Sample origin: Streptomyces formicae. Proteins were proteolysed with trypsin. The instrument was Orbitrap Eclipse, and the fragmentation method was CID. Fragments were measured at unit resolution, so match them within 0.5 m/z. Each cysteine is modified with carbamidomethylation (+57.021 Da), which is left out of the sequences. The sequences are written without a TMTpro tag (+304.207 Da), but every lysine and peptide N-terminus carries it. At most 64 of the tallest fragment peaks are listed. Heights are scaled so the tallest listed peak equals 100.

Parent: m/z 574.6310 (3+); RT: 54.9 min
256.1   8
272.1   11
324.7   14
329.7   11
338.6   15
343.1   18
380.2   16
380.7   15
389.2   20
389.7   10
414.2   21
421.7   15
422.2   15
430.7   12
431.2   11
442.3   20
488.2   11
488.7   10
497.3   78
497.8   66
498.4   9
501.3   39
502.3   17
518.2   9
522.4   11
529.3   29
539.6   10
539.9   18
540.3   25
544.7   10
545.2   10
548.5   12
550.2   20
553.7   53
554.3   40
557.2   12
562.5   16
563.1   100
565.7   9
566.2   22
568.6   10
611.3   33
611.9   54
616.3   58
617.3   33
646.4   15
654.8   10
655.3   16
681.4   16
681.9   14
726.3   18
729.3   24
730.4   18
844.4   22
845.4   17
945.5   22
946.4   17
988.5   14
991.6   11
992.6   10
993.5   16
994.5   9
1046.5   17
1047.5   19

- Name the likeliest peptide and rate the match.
  HSFTTDLDSAAPR
Certainty: 99%

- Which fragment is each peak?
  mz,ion
272.1,y2
343.1,y3
414.2,y4
501.3,y5
616.3,y6
729.3,y7
844.4,y8
945.5,y9
1046.5,y10
442.3,b1
529.3,b2
993.5,b6
497.3,b6²⁺
553.7,b7²⁺
611.3,b8²⁺
655.3,b9²⁺
726.3,b11²⁺
256.1,b2-H2O²⁺
681.4,b10-H2O²⁺
568.6,p-H2O³⁺
502.3,y5 M+1
946.4,y9 M+1
994.5,b6 M+1

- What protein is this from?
  Uncharacterized protein (KY5_4551, A0A291QCZ3), residues 216 to 228.

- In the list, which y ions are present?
  y2, y3, y4, y5, y6, y7, y8, y9 and y10.